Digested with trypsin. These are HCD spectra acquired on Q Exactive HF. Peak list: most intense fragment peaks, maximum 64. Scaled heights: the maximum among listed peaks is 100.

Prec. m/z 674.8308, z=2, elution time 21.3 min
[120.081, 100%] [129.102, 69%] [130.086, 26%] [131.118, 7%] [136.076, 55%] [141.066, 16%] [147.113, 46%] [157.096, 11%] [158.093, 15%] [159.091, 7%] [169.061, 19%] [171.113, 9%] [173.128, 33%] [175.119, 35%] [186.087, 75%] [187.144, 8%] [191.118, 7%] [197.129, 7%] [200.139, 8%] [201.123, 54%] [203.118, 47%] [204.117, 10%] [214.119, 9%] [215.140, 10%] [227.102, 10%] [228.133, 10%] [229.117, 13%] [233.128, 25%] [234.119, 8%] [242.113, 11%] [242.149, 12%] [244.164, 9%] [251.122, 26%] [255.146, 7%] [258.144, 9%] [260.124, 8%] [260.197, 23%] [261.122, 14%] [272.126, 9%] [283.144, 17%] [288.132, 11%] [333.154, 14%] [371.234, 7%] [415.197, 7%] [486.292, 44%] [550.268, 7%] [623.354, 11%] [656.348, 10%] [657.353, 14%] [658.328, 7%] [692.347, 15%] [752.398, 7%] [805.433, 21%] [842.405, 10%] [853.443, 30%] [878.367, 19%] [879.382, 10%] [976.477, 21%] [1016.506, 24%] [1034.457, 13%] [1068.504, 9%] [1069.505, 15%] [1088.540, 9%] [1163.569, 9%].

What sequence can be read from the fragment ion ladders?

Precursor: m/z 674.8308; charge: 2+; neutral mass: 1347.647 Da.

y ladder, starting at 19.018 for water plus a proton, read from the C-terminus:
y1 147.113: +128.095 = K
y2 260.197: +113.084 = L/I
y4 486.292: +226.095 = a mass that would fit E + P
y5 623.354: +137.062 = H
y6 752.398: +129.044 = E
y7 853.443: +101.045 = T
y8 1016.506: +163.063 = Y
y9 1163.569: +147.063 = F
Between the last y ion and the whole peptide (MH+): 185.09 = a mass that would fit A + N, or G + Q

b fragments, read from the N-terminus, starting with one proton (1.007):
b2 186.087: +185.080 = a mass that would fit A + N, or G + Q
b3 333.154: +147.067 = F

What the steps support is [gap 185.080]FYTEH[gap 226.095]LK; they leave the rest open. Leu and Ile weigh the same, so both are written L.

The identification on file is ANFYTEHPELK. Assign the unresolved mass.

Gap 185.080 -> AN (185.080)
Gap 226.095 -> PE (226.095)
The peptide's calculated mass is 1347.646 Da.

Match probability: 99%
Matched peaks:
120.081,imm(F)
129.102,y1-18
130.086,y1-17
136.076,imm(Y)
147.113,y1
158.093,a2
169.061,b2-17
186.087,b2
227.102,internal PE
260.197,y2
333.154,b3
486.292,y4
623.354,y5
752.398,y6
853.443,y7
1016.506,y8
1163.569,y9